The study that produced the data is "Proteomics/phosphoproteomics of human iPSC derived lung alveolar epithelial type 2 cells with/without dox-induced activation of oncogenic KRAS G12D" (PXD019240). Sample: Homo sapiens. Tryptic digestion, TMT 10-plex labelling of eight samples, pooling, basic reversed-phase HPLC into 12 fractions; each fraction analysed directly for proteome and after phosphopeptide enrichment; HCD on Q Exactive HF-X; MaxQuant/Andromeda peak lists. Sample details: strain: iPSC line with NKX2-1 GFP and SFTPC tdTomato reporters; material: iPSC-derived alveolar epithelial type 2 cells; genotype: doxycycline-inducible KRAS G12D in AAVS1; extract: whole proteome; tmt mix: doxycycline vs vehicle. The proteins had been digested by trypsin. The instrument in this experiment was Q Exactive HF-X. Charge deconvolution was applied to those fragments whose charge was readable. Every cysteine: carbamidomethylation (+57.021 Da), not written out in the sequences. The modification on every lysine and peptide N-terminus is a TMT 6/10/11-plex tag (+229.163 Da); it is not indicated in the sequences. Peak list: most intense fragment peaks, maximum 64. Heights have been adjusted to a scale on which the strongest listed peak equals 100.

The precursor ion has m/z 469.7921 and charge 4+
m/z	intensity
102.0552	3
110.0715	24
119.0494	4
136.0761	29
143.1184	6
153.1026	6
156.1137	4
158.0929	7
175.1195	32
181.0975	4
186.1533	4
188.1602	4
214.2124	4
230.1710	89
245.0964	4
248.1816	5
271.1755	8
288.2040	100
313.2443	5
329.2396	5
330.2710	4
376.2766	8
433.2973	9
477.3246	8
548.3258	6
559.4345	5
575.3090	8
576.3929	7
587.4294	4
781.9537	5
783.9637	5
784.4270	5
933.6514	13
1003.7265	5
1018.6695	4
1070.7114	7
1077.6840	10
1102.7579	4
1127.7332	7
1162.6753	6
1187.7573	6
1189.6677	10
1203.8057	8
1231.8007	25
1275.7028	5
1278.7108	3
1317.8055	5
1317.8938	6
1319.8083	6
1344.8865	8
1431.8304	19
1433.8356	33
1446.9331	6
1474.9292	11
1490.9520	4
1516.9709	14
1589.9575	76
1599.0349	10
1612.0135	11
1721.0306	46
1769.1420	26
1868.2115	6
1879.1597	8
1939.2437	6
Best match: KSKAELEDLR, 99%
Elemental formula: C74[13C]12H149N18[15N]3O24
Calculated monoisotopic mass: 1875.1398 Da
Explained intensity: 36%
Cleavages seen: 6 of 9
Taxon: Homo sapiens
Precursor neutral mass: 1875.139 Da
Assigned peaks:
175.12,y1
288.20,y2
587.43,b1
1102.76,b4
1231.80,b5
1344.89,b6
158.09,y1-NH3
271.18,y2-NH3
559.43,a1
1003.73,a3
1203.81,a5
102.06,E immonium
230.17,cleaved tag